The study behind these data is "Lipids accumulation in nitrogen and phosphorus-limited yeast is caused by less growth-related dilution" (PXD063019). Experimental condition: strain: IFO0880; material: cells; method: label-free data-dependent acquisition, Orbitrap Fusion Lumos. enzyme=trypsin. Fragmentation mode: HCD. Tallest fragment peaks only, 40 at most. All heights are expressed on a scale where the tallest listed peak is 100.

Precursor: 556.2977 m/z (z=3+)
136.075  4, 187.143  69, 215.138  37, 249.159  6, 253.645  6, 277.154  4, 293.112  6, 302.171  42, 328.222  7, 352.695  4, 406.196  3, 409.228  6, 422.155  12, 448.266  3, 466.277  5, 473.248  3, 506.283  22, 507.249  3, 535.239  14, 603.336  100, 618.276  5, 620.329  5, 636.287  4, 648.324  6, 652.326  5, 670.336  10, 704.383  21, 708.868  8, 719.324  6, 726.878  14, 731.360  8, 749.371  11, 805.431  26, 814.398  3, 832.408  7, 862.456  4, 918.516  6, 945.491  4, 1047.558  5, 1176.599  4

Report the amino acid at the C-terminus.
It is histidine (H).

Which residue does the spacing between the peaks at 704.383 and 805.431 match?
The residue matching the gap of 101.048 is threonine (T), residue mass 101.048.

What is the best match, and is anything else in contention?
{"TLIYEEITTPPPRH": 0.99}

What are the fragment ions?
y3 409.228
y4 506.283
y4++ 253.645
y5 603.336
y5++ 302.171
y6 704.383
y6++ 352.695
y7 805.431
y8 918.516
y9 1047.558
y10 1176.599
y11++ 670.336
y12++ 726.878
b2 215.138
b3 328.222
b5 620.329
b6 749.371
b7 862.456
b6-H2O 731.360
b8-H2O 945.491
a2 187.143
int. IY-CO 249.159
int. IY 277.154
int. YE 293.112
int. IYE 406.196
int. YEE 422.155
int. PPPR 448.266
int. IYEE 535.239
imm. Y 136.075